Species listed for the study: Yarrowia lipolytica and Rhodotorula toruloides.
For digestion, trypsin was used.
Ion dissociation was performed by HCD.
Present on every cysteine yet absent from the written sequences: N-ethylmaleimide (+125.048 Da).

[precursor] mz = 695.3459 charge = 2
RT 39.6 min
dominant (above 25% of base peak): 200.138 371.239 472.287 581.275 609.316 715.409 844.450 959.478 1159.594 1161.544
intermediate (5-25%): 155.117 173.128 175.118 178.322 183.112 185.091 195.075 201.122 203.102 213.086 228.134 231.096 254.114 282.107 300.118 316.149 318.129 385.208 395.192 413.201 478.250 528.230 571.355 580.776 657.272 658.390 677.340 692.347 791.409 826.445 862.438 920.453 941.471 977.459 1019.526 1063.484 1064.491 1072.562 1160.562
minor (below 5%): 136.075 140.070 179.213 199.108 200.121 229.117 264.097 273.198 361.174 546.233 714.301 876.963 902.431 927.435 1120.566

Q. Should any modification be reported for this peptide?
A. No, nothing to report.

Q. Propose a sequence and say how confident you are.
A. ETSLDEGSVTPVR
Reliability: 99%

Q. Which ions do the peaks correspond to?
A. y1 (175.118); y3 (371.239); y4 (472.287); y5 (571.355); y6 (658.390); y7 (715.409); y8 (844.450); y9 (959.478); y10 (1072.562); y11 (1159.594); b2 (231.096); b3 (318.129); y8-H2O (826.445); y9-H2O (941.471); b2-H2O (213.086); b3-H2O (300.118); b4-H2O (413.201); b5-H2O (528.230); b6-H2O (657.272); a2 (203.102); internal SL-CO (173.128); internal SL-H2O (183.112); internal TP (199.108); internal SL (201.122); internal LD (229.117); internal SLD (316.149); internal SVTP (385.208)
Probable second peptide in the scan: GNPTVEVDVTTEK, charge 2, m/z 694.85; its peaks: y4 (478.250); y6 (692.347); y7 (791.409); y8 (920.453); y9 (1019.526); y10 (1120.566)